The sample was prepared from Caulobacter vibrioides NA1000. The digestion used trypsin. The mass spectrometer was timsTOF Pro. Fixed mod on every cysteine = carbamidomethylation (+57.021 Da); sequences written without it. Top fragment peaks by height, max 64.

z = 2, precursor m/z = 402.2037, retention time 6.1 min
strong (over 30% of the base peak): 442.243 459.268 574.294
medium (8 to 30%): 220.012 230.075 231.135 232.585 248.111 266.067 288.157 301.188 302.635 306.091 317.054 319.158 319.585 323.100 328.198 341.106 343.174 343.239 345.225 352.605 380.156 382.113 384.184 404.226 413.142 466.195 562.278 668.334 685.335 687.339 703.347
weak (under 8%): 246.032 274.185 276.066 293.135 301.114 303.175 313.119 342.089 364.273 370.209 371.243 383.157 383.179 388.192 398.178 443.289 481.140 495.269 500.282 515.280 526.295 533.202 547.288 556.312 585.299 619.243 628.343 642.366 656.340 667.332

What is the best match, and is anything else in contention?
TQDNAVR
Match probability: 0.95
Close rivals: -

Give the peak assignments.
274.185 y2, 345.225 y3, 459.268 y4, 574.294 y5, 328.198 y3-NH3, 442.243 y4-NH3, 685.335 y6-NH3, 301.114 int DNA

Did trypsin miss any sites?
No, none.

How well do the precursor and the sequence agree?
Calculation gives m/z 402.2039, hence an error of -0.6 ppm.

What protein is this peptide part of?
N-acyl-L-amino acid amidohydrolase (CCNA_02900, A0A0H3CBR1), residues 297 to 303.

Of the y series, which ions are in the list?
y2, y3, y4 and y5.